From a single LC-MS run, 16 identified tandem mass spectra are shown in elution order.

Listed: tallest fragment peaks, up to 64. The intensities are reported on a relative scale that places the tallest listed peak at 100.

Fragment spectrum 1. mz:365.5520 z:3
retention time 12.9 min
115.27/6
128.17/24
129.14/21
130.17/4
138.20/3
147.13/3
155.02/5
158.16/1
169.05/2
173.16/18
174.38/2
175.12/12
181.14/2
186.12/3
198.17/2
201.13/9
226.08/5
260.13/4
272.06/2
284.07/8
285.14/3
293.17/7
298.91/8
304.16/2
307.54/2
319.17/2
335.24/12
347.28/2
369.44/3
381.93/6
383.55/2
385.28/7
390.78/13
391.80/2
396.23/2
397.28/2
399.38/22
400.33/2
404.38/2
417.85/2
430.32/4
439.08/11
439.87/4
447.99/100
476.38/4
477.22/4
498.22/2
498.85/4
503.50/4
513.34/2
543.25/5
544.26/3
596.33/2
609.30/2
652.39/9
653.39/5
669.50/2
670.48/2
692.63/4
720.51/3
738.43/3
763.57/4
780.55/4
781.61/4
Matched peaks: {"y1": 175.12, "y3": 385.28, "y6": 669.50, "y6++": 335.24, "y7++": 399.38, "y8++": 447.99, "y8+++": 298.91, "b2": 201.13, "y6-NH3": 652.39, "a2": 173.16, "y6-NH3 isotope": 653.39}
Best hit: VTPQGARPLR
Estimated probability: 99%
Molecular formula: C47H83N17O13
Mass error: -1.3 ppm
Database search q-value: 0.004

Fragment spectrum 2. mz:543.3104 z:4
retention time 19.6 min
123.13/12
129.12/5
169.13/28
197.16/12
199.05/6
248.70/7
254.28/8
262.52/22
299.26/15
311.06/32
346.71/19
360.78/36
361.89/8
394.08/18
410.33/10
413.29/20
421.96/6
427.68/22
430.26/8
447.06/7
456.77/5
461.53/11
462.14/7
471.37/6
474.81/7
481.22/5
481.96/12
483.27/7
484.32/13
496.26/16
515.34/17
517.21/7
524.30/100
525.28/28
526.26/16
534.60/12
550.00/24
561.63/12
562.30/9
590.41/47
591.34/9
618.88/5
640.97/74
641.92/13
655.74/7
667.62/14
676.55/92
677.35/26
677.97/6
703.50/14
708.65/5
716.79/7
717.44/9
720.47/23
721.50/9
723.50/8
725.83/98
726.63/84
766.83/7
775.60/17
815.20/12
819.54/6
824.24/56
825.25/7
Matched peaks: {"y6": 723.50, "y10++": 562.30, "y11++": 590.41, "y11+++": 394.08, "y12++": 640.97, "y13++": 676.55, "y14++": 725.83, "y15++": 775.60, "y16++": 824.24, "b3": 299.26, "b5": 524.30, "b6++": 311.06, "b7": 720.47, "b7++": 360.78, "b8": 819.54, "b7-NH3": 703.50, "a1": 129.12, "y3-H2O or b8++": 410.33, "b10++ or a5": 496.26, "b7 isotope": 721.50}
Best hit: RAAPQPVVATGAEAKPTPRPR
Estimated probability: 99%
Molecular formula: C94H160N32O27
Mass error: -0.3 ppm
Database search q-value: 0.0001
From protein: HlyC/CorC family of transporters with CBS domains (TK0001_2527, A0A2N9AP93)

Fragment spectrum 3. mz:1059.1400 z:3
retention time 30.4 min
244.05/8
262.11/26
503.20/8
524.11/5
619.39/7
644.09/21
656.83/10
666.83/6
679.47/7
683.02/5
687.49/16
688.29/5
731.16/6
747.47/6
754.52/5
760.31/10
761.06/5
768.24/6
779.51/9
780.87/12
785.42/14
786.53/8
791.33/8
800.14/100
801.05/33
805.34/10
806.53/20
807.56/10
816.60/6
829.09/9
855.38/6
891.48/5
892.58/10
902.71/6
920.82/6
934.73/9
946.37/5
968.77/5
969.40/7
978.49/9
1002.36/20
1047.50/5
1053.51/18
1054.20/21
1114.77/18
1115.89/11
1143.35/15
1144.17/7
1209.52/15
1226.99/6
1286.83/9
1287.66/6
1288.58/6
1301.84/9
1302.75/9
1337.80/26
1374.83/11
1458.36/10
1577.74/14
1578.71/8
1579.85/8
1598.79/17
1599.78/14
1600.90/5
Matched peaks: {"y2": 262.11, "y5": 619.39, "y6": 747.47, "y9": 1047.50, "y12": 1286.83, "y12++": 644.09, "y13++": 687.49, "y16": 1598.79, "y16++": 800.14, "y24++": 1114.77, "y25++": 1143.35, "y28++": 1301.84, "y30+++": 934.73, "y31+++": 978.49, "b3": 244.05, "b5": 503.20, "b8": 760.31, "b9": 891.48, "b18": 1577.74, "b19-H2O++": 829.09, "prec-H2O+++": 1053.51, "y12 isotope": 1287.66, "b18 isotope": 1578.71, "y16 isotope": 1599.78}
Best hit: GDAMKAGEMGGGSGNTGVPGASPAAEGNKNQDSR
Estimated probability: 90%
Molecular formula: C124H203N43O51S2
Mass error: -2.3 ppm
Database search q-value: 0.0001

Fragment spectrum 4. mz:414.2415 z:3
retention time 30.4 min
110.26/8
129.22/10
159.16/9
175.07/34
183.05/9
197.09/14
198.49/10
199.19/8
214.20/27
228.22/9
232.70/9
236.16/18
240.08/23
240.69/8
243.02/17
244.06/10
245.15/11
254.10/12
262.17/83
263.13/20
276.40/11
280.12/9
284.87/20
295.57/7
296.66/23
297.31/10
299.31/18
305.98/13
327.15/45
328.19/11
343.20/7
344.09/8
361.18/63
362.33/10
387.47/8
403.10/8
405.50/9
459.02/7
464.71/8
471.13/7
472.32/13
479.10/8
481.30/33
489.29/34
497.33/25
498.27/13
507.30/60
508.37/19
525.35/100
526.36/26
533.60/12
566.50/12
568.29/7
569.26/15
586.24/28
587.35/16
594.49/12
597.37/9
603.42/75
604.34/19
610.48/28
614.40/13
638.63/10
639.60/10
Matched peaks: {"y1": 175.07, "y2": 262.17, "y3": 361.18, "y4": 489.29, "y5": 603.42, "b2": 214.20, "b3": 327.15, "b5": 525.35, "y3-H2O": 343.20, "b2-NH3": 197.09, "b9-H2O++": 481.30, "a3": 299.31, "y2-NH3 or y4++": 245.15, "y3 isotope": 362.33, "b5 isotope": 526.36, "y5 isotope": 604.34}
Best hit: GRLPTINQVSR
Estimated probability: 99%
Molecular formula: C52H93N19O16
Mass error: -1.7 ppm
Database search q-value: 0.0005
From protein: Phosphoenolpyruvate carboxylase (ppc, A0A1S1P929)

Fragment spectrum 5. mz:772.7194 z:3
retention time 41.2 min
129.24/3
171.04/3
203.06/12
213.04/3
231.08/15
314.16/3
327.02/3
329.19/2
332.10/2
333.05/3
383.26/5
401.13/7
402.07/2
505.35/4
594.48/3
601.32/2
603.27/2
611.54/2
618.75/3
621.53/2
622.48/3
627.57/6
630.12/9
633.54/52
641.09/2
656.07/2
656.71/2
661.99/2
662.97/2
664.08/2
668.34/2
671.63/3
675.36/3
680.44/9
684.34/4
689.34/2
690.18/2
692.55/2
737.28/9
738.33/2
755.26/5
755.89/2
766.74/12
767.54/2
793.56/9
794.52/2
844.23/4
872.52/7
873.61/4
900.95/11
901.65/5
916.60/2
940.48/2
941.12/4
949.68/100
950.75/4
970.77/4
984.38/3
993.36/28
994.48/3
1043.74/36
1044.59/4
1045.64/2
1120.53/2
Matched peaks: {"y3": 333.05, "y5": 505.35, "y11++": 594.48, "y13++": 680.44, "y14++": 737.28, "y15++": 793.56, "y17++": 872.52, "y18++": 900.95, "y19++": 949.68, "y19+++": 633.54, "y20++": 993.36, "y21++": 1043.74, "b2": 231.08, "b3": 332.10, "b7": 630.12, "b15++": 755.89, "y6-NH3": 603.27, "b2-H2O": 213.04, "b3-H2O": 314.16, "b4-H2O": 401.13, "a2": 203.06, "prec-H2O+++": 766.74, "b4-H2O isotope": 402.07}
Best hit: TETSPGGTLLTARPQEGDATGTR
Estimated probability: 99%
Molecular formula: C94H158N30O38
Mass error: +0.4 ppm
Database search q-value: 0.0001

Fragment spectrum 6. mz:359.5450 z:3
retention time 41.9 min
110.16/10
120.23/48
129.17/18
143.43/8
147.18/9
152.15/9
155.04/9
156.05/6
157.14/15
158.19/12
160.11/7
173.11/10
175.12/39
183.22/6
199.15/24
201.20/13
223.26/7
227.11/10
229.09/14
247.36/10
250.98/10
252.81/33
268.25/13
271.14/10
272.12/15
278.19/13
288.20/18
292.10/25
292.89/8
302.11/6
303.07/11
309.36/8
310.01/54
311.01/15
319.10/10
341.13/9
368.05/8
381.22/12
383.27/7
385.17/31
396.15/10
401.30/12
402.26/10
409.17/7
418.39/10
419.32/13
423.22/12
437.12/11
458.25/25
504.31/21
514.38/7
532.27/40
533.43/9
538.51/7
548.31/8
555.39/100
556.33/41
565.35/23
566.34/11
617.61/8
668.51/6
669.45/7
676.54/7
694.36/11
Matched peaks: {"y1": 175.12, "y2": 288.20, "y3": 401.30, "y4": 458.25, "y5": 555.39, "y5++": 278.19, "y6": 668.51, "b2": 157.14, "b3": 272.12, "b4": 409.17, "b6++": 310.01, "y2-NH3": 271.14, "y3-H2O": 383.27, "b5-H2O": 504.31, "b5-H2O++": 252.81, "a4": 381.22, "immonium H": 110.16, "y5 isotope": 556.33}
Best hit: VGDHLPGLIR
Estimated probability: 99%
Molecular formula: C48H81N15O13
Mass error: -0.6 ppm
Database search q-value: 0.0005

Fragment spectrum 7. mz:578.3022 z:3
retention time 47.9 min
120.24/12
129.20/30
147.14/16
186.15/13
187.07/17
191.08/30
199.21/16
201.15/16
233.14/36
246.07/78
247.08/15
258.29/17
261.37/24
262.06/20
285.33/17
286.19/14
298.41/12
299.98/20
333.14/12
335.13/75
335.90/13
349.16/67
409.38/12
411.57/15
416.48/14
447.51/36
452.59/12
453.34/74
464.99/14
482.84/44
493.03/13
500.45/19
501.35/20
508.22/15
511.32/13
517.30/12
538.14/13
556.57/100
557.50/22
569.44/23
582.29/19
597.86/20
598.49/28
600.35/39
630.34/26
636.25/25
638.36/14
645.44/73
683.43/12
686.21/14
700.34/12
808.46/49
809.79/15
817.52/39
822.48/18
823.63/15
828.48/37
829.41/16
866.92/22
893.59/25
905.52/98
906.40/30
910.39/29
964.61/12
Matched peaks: {"y1": 147.14, "y6": 645.44, "y7": 808.46, "y8": 905.52, "y8++": 453.34, "y15++": 817.52, "b2": 201.15, "b5": 501.35, "b6": 600.35, "b7++": 349.16, "b8": 828.48, "b8 isotope": 829.41, "y8 isotope": 906.40}
Best hit: VTGKDVPMPYAANLEK
Estimated probability: 99%
Molecular formula: C77H125N19O24S
Mass error: -1.0 ppm
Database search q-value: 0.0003

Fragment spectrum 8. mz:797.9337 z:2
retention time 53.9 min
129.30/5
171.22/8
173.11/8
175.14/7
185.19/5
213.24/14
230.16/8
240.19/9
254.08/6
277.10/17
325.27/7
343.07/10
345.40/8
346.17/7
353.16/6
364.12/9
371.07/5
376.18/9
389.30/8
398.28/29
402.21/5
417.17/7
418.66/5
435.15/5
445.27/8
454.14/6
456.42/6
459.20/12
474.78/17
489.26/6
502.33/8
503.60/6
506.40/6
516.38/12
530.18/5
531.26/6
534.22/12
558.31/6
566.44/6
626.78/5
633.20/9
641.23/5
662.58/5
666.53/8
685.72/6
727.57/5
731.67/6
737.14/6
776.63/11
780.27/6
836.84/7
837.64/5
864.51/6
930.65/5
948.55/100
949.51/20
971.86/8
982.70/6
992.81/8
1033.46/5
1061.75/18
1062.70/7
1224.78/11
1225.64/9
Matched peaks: {"y4": 398.28, "y6": 566.44, "y10": 948.55, "y10++": 474.78, "y11": 1061.75, "y12": 1224.78, "b2": 171.22, "b5": 534.22, "y1-H2O": 129.30, "y7-H2O": 662.58, "b3-H2O": 240.19, "b4-H2O": 353.16, "b5-H2O": 516.38, "a3": 230.16, "a5": 506.40, "y10 isotope": 949.51, "y11 isotope": 1062.70, "y12 isotope": 1225.64}
Best hit: VASIYLPNGNPAPGPK
Estimated probability: 90%
Molecular formula: C73H115N19O21
Mass error: +0.8 ppm
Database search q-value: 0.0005

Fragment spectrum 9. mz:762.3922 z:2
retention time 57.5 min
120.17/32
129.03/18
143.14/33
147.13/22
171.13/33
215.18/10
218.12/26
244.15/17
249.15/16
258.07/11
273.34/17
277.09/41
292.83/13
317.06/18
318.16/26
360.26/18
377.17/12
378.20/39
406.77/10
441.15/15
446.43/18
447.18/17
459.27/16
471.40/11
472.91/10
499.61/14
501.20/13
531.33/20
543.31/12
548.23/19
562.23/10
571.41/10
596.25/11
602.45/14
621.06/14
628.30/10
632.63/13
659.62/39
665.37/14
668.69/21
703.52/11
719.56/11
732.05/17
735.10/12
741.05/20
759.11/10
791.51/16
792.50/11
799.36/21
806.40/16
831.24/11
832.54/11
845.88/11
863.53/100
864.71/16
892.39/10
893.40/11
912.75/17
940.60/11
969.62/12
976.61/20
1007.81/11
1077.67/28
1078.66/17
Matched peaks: {"y1": 147.13, "y2": 218.12, "y3": 317.06, "y5": 531.33, "y6": 659.62, "y7": 806.40, "y8": 863.53, "y9": 976.61, "y10": 1077.67, "b2": 171.13, "b3": 318.16, "b4": 447.18, "b5": 548.23, "y1-H2O": 129.03, "a2": 143.14, "immonium F": 120.17, "y8 isotope": 864.71, "y10 isotope": 1078.66}
Best hit: AVFETLGM(+15.99)QDVVAK
Estimated probability: 99%
Molecular formula: C67H110N16O22S
Mass error: -0.2 ppm
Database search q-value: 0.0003
From protein: Small ribosomal subunit protein uS5 (rpsE, A9W4S3)

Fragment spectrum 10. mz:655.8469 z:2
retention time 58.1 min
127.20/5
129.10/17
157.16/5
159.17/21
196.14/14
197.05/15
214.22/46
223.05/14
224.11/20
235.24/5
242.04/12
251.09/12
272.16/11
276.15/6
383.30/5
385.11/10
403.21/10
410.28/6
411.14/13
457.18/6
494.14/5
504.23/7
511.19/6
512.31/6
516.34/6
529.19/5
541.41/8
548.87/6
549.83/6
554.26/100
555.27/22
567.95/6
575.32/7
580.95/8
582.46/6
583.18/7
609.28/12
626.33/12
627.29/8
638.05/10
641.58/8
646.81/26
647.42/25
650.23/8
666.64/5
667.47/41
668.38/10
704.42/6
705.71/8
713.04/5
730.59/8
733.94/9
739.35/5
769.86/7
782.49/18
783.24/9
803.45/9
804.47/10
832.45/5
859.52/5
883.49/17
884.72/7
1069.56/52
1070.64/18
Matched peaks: {"y2": 272.16, "y4": 457.18, "y5": 554.26, "y6": 667.47, "y7": 782.49, "y8": 883.49, "y9": 1069.56, "b2": 242.04, "b4": 529.19, "y1-H2O": 157.16, "b2-H2O": 224.11, "b3-H2O": 410.28, "b3-NH3": 411.14, "b4-H2O": 511.19, "b4-NH3": 512.31, "b5-H2O": 626.33, "b6-H2O": 739.35, "a2": 214.22, "prec-H2O++": 646.81, "immonium W": 159.17, "y5 isotope": 555.27, "y6 isotope": 668.38, "y9 isotope": 1070.64}
Best hit: QIWTDIPGQPR
Estimated probability: 99%
Molecular formula: C59H91N17O17
Mass error: +1.0 ppm
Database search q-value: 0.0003

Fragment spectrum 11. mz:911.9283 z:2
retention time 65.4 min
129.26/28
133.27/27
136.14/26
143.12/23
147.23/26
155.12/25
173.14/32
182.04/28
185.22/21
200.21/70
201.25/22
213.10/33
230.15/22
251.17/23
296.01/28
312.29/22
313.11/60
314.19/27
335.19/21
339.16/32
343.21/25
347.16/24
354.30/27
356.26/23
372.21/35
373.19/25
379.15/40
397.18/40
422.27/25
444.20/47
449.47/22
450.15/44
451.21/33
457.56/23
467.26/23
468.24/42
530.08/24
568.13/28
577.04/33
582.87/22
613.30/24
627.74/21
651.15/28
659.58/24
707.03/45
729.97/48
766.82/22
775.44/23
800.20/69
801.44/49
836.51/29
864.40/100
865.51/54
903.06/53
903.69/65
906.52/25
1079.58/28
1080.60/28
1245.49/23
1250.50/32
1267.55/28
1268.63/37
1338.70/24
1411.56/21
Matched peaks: {"y1": 147.23, "y3": 347.16, "y10": 1079.58, "y12": 1267.55, "y13": 1338.70, "b2": 200.21, "b3": 313.11, "b7": 613.30, "y1-H2O": 129.26, "b2-H2O": 182.04, "b3-NH3": 296.01, "b4-NH3": 397.18, "b5-H2O": 467.26, "b5-NH3": 468.24, "prec-H2O++": 903.06}
Best hit: QAITAAGMGC(+57.02)MAALEAEK
Estimated probability: 99%
Molecular formula: C74H127N21O26S3
Mass error: -0.2 ppm
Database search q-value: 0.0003
From protein: Thioredoxin reductase (trxB, A0A1S1P1D4)

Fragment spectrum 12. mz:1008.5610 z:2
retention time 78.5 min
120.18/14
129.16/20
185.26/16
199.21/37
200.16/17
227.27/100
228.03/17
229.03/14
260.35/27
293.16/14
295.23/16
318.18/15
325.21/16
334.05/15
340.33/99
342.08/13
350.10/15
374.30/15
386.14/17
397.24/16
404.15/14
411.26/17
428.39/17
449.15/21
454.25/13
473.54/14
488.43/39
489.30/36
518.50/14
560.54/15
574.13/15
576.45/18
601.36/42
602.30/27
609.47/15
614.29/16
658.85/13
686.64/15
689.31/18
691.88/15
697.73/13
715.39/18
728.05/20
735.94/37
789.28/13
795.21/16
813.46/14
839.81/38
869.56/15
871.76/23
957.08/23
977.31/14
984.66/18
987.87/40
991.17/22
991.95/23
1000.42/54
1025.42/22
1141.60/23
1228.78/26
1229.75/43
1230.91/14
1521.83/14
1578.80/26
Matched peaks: {"y2": 260.35, "y3": 374.30, "y4": 488.43, "y5": 601.36, "y10": 1141.60, "y11": 1228.78, "b2": 227.27, "b3": 340.33, "y1-H2O": 129.16, "a2": 199.21}
Best hit: LLLVGYESGNQQILNNIK
Estimated probability: 99%
Molecular formula: C90H150N24O28
Mass error: +1.1 ppm
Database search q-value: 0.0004
From protein: Hopanoid biosynthesis associated radical SAM protein HpnJ (hpnJ, A0A1S1P5S0)

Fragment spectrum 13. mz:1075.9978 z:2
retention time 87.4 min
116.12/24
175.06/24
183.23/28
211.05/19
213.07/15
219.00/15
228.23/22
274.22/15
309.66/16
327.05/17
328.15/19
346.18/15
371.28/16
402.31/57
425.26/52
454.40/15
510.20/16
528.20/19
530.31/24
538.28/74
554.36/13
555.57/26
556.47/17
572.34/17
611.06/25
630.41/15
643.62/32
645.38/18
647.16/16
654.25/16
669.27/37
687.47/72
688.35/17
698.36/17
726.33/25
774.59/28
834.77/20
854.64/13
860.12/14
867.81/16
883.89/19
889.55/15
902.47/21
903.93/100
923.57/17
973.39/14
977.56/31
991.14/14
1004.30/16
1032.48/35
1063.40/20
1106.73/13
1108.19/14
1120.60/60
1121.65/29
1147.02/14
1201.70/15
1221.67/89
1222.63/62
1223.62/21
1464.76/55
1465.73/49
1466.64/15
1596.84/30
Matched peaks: {"y1": 175.06, "y2": 274.22, "y3": 402.31, "y4": 530.31, "y5": 643.62, "y6": 774.59, "y7": 889.55, "y9": 1063.40, "y10": 1120.60, "y11": 1221.67, "y13": 1464.76, "y16++": 903.93, "b3": 346.18, "b6": 687.47, "b2-H2O": 213.07, "b3-H2O": 328.15, "b4-H2O": 425.26, "b5-H2O": 538.28, "b6-H2O": 669.27, "b7-H2O": 726.33, "a5": 528.20, "a8": 902.47, "b6 isotope": 688.35, "y10 isotope": 1121.65, "y11 isotope": 1222.63, "y13 isotope": 1465.73}
Best hit: ETDPLMGWTGSSDMLQQVR
Estimated probability: 99%
Molecular formula: C90H143N25O32S2
Mass error: +1.8 ppm
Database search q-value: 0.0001
From protein: ETC complex I subunit (BK022_03090, A0A1S1P4B8)

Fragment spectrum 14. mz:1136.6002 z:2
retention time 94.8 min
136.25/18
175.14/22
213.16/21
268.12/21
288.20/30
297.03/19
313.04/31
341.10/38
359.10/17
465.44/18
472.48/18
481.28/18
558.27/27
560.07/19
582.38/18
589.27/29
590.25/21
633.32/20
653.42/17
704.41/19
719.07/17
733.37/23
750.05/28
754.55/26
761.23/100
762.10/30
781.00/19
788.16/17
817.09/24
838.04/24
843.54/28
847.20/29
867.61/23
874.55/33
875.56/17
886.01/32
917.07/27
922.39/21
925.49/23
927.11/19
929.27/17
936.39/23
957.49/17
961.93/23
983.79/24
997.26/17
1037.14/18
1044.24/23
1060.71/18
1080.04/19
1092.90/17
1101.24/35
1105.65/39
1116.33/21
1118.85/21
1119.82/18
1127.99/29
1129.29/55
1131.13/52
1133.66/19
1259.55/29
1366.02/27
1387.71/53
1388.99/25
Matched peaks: {"y1": 175.14, "y2": 288.20, "y5": 589.27, "y6": 704.41, "y7": 761.23, "y8": 874.55, "y9": 1060.71, "y11": 1259.55, "y13": 1387.71, "y19++": 957.49, "y22++": 1101.24, "b4": 359.10, "b4-H2O": 341.10, "b7-H2O": 582.38, "b8-H2O": 653.42, "b9-H2O": 754.55, "b10-H2O": 867.61, "y7 isotope": 762.10, "y8 isotope": 875.56}
Best hit: ASTVIGAATLGAQAWLGDDSVIR
Estimated probability: 99%
Molecular formula: C99H162N28O33
Mass error: -0.0 ppm
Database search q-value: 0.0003
From protein: Gamma carbonic anhydrase family protein (KEC54_08705, A0A2N9AUV5)

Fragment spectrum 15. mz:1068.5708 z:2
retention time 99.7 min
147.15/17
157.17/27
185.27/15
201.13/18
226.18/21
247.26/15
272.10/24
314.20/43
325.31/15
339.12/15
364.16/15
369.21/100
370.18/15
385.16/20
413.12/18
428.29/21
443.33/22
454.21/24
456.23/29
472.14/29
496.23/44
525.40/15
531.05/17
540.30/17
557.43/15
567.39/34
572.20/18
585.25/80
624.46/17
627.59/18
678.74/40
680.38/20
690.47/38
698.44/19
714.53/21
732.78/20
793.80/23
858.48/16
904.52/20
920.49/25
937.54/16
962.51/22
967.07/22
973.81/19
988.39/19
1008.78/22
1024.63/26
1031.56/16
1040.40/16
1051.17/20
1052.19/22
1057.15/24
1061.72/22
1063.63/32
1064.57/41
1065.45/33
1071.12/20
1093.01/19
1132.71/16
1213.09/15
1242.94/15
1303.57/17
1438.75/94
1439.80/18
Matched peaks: {"y2": 272.10, "y3": 369.21, "y9": 1024.63, "y13": 1438.75, "b2": 201.13, "b3": 314.20, "b4": 443.33, "b6": 585.25, "b7": 698.44, "y1-H2O": 157.17, "b5-H2O": 496.23, "b6-H2O": 567.39, "b7-H2O": 680.38, "y3 isotope": 370.18, "y13 isotope": 1439.80}
Best hit: EALEAALPAFVGEIEQVPPR
Estimated probability: 90%
Molecular formula: C97H154N24O30
Mass error: +0.4 ppm
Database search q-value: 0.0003
From protein: tRNA pseudouridine synthase B (truB, A0A2N9AQS3)

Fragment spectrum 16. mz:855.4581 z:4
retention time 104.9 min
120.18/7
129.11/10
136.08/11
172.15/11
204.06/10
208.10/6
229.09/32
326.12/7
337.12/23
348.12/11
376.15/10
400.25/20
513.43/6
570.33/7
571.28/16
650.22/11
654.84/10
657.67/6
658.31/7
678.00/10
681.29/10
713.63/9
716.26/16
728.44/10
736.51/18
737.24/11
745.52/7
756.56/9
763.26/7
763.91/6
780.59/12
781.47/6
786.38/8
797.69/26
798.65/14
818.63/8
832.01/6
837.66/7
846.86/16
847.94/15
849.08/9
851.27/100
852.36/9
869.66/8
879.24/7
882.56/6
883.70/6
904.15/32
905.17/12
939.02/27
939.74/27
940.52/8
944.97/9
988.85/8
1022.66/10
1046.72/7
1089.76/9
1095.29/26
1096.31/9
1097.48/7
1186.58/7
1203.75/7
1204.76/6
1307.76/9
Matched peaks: {"y2": 204.06, "y4": 400.25, "y5": 513.43, "y7": 756.56, "y8": 869.66, "y10": 1089.76, "y11": 1203.75, "y15++": 797.69, "y18++": 939.02, "y19++": 988.85, "y23+++": 832.01, "b10": 1186.58, "b11++": 658.31, "y1-H2O": 129.11, "b2-H2O": 208.10, "b3-NH3": 337.12, "b5-H2O": 570.33, "b5-NH3": 571.28, "a3": 326.12, "prec-H2O++++": 851.27, "immonium F": 120.18, "immonium Y": 136.08, "y11 isotope": 1204.76}
Best hit: QPQFSPLKMEEQVAVIYAGVNGYLDKLPVGK
Estimated probability: 99%
Molecular formula: C157H248N38O45S
Mass error: +0.8 ppm
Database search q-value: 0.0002
From protein: ATP synthase subunit alpha (atpA, A9W2R3)

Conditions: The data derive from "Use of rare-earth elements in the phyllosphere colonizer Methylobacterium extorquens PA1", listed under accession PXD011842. Source organism: Methylorubrum extorquens PA1. Recorded for this sample: strain: PA1; material: bacterial cells. The protein sample was treated with trypsin for digestion. Instrument: Orbitrap Fusion, HCD. MS2 resolution: low (0.5 m/z tolerance).